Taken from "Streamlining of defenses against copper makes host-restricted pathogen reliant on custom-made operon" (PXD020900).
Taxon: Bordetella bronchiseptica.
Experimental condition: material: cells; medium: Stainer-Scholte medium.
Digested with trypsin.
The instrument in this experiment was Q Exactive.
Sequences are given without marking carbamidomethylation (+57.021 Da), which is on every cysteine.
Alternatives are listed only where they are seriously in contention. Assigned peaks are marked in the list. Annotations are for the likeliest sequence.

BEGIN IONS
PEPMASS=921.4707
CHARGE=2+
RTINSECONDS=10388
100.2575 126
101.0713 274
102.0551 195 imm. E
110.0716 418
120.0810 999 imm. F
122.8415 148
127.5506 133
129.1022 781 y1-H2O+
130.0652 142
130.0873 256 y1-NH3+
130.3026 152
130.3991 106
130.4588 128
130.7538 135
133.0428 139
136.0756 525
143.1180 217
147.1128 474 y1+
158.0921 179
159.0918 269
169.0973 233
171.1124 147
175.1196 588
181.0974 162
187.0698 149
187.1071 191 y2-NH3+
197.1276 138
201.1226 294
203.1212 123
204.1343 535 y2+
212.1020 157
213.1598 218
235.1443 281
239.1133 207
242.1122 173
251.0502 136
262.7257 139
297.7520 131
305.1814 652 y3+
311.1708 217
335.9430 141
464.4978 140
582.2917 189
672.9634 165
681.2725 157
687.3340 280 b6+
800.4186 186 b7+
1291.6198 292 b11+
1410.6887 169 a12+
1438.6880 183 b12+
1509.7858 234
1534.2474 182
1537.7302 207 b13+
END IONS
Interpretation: SRLNTDLTFENFVTGK 90%
Formula: C81H128N22O27 | Source protein: Chromosomal replication initiator protein DnaA (dnaA, Q7WDJ9) | Residues: 142-157 | Organism: Bordetella bronchiseptica